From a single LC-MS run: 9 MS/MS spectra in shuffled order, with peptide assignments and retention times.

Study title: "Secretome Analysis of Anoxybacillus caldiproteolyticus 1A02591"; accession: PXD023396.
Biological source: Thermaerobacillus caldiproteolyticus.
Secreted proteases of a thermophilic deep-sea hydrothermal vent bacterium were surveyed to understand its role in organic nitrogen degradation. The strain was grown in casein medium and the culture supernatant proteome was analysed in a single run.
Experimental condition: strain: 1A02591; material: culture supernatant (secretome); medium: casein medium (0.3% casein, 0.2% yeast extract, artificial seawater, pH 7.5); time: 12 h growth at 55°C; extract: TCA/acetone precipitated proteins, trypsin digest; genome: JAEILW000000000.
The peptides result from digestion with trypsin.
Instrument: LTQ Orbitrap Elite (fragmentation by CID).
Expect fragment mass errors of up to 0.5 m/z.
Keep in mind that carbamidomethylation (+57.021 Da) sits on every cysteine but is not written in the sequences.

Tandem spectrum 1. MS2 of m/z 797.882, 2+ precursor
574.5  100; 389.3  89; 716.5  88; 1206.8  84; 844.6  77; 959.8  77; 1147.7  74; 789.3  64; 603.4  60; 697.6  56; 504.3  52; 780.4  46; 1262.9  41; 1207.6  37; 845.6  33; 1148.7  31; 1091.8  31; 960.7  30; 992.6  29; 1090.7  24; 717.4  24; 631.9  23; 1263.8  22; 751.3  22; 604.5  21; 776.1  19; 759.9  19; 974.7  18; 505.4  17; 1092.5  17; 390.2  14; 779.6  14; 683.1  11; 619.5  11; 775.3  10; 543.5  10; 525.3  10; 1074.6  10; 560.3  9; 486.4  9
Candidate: SNMDGMDKLVDTLR (almost certain)
Fragment matches:
574.5: y10++
389.3: y3+
716.5: y6+
1206.8: b11+
844.6: y7+
959.8: y8+
1147.7: y10+
789.3: prec-H2O++
603.4: y5+
697.6: y12++
504.3: y4+
1262.9: y11+
1207.6: b11+ isotope
845.6: y7+ isotope
1148.7: y10+ isotope
1091.8: b10+
960.7: y8+ isotope
992.6: b9+
1090.7: y9+
717.4: y6+ isotope
631.9: y11++
1263.8: y11+ isotope
751.3: b7+
604.5: y5+ isotope
974.7: b9-H2O+
390.2: y3+ isotope
1074.6: b10-NH3+
486.4: y4-H2O+
Recorded at 82.8 min

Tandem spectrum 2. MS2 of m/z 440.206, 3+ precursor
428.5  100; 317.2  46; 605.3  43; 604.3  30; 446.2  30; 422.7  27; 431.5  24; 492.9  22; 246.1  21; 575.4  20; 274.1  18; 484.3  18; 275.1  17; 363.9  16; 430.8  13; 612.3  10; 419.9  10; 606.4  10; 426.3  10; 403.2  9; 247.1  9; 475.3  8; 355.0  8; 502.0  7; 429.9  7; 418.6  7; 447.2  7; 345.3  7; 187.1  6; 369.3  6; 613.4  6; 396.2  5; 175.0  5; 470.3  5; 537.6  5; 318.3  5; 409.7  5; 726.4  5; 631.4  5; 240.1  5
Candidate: EKGEWNEEAAR (almost certain)
Fragment matches:
317.2: y3+
446.2: y4+
492.9: b8-H2O++
246.1: y2+
575.4: y5+
363.9: b6-H2O++
612.3: b5-H2O+
426.3: b4-H2O+
502.0: b8++
447.2: y4+ isotope
345.3: y6++
175.0: y1+
726.4: b6-H2O+
240.1: b2-H2O+
Recorded at 25.3 min

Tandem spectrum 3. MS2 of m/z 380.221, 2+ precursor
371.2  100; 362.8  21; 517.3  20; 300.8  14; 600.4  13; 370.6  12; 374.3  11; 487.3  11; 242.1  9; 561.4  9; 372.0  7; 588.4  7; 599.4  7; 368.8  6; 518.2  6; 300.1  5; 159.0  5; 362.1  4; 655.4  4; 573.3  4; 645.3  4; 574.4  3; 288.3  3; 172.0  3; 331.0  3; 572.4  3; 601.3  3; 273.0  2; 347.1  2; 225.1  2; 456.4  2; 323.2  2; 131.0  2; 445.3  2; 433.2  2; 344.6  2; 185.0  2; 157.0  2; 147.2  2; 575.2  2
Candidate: NGTINIK (highly likely)
Fragment matches:
371.2: prec-H2O++
374.3: y3+
487.3: y4+
588.4: y5+
645.3: y6+
172.0: b2+
273.0: b3+
Recorded at 30.6 min

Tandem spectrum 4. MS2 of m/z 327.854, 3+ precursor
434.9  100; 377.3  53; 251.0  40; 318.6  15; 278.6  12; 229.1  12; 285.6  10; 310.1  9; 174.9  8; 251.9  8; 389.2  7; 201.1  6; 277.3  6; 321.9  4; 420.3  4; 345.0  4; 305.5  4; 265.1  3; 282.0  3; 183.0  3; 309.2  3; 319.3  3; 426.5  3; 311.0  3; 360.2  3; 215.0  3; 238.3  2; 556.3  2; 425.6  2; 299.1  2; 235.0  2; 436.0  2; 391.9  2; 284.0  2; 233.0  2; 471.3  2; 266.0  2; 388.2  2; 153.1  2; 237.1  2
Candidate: IDAELHKR (highly likely)
Fragment matches:
434.9: y7++
377.3: y6++
229.1: b2+
174.9: y1+
201.1: a2+
277.3: y4++
Recorded at 19.7 min

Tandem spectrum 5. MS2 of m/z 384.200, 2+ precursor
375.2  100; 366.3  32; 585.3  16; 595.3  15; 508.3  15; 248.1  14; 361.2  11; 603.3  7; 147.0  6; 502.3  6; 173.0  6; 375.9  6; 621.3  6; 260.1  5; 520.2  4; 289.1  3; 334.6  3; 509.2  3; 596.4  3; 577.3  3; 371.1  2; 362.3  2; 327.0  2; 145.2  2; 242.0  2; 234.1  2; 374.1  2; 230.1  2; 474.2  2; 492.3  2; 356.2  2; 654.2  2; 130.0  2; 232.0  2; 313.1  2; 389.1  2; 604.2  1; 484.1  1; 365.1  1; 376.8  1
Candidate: DGSFITK (almost certain)
Fragment matches:
375.2: prec-H2O++
595.3: y5+
508.3: y4+
248.1: y2+
361.2: y3+
603.3: b6-H2O+
147.0: y1+
502.3: b5-H2O+
173.0: b2+
621.3: b6+
260.1: b3+
520.2: b5+
509.2: y4+ isotope
596.4: y5+ isotope
577.3: y5-H2O+
362.3: y3+ isotope
145.2: a2+
242.0: b3-H2O+
230.1: y2-H2O+
604.2: b6-H2O+ isotope
Recorded at 38.0 min

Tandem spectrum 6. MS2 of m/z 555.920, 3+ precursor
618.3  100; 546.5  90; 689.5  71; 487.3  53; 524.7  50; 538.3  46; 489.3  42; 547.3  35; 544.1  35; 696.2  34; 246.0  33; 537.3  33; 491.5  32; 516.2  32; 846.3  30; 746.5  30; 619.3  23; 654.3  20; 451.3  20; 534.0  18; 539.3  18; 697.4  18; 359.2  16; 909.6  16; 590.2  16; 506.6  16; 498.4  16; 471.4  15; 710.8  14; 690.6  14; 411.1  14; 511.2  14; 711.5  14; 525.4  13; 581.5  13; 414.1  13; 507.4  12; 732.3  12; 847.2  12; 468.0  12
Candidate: AHGDYSTNMAMQLAR (almost certain)
Fragment matches:
618.3: y5+
689.5: y6+
487.3: y4+
524.7: b10++
489.3: b9++
544.1: b5+
246.0: y2+
846.3: b8+
746.5: b14++
619.3: y5+ isotope
654.3: b12++
359.2: y3+
590.2: b11++
710.8: b13++
690.6: y6+ isotope
411.1: y7++
732.3: b7+
847.2: b8+ isotope
468.0: y8++
Recorded at 58.9 min

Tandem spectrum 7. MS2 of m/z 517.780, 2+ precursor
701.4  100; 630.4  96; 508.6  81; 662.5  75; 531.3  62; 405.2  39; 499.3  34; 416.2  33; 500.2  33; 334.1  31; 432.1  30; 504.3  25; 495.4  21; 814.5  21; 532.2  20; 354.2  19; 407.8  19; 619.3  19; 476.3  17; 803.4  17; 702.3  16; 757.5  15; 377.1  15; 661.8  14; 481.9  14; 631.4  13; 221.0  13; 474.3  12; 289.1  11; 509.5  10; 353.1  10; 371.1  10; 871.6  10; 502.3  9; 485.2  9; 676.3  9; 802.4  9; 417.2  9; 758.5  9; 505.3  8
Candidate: YGLAVDPTAK (almost certain)
Fragment matches:
701.4: y7+
630.4: y6+
508.6: prec-H2O++
531.3: y5+
405.2: b4+
416.2: y4+
334.1: b3+
504.3: b5+
814.5: y8+
532.2: y5+ isotope
407.8: y8++
619.3: b6+
476.3: a5+
702.3: y7+ isotope
377.1: a4+
631.4: y6+ isotope
221.0: b2+
871.6: y9+
417.2: y4+ isotope
505.3: b5+ isotope
Recorded at 55.7 min

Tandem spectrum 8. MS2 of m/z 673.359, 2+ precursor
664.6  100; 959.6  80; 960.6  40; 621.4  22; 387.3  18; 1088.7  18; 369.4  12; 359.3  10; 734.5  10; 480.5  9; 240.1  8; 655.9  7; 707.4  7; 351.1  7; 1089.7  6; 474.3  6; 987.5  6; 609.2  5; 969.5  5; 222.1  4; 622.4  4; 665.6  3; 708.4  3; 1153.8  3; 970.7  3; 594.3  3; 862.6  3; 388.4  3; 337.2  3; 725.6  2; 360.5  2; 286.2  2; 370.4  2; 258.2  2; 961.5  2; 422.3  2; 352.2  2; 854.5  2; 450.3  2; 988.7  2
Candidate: EKEPQIFDAIR (almost certain)
Fragment matches:
664.6: prec-H2O++
959.6: y8+
960.6: y8+ isotope
621.4: y5+
387.3: b3+
1088.7: y9+
369.4: b3-H2O+
359.3: y3+ or a3+
734.5: y6+
480.5: y8++
240.1: b2-H2O+
707.4: b6-H2O+
1089.7: y9+ isotope
474.3: y4+
987.5: b8+
969.5: b8-H2O+
622.4: y5+ isotope
1153.8: b10-H2O+
970.7: b8-H2O+ isotope
594.3: b5-H2O+
862.6: y7+
388.4: b3+ isotope
370.4: b3-H2O+ isotope
258.2: b2+
854.5: b7-H2O+
988.7: b8+ isotope
Recorded at 71.2 min

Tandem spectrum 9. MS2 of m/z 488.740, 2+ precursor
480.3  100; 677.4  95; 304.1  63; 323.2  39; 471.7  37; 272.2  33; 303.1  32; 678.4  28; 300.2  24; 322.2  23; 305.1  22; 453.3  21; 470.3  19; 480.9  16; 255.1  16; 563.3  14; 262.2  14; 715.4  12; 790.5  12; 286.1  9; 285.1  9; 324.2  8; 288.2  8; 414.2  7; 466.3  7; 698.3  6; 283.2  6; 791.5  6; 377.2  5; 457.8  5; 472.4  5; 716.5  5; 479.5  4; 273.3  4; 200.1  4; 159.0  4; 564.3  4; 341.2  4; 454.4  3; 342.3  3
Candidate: WLNSVDDK (almost certain)
Fragment matches:
677.4: y6+
272.2: a2+
678.4: y6+ isotope
300.2: b2+
563.3: y5+
262.2: y2+
715.4: b6+
790.5: y7+
414.2: b3+
698.3: b6-NH3+
283.2: b2-NH3+
791.5: y7+ isotope
377.2: y3+
716.5: b6+ isotope
564.3: y5+ isotope
Recorded at 47.6 min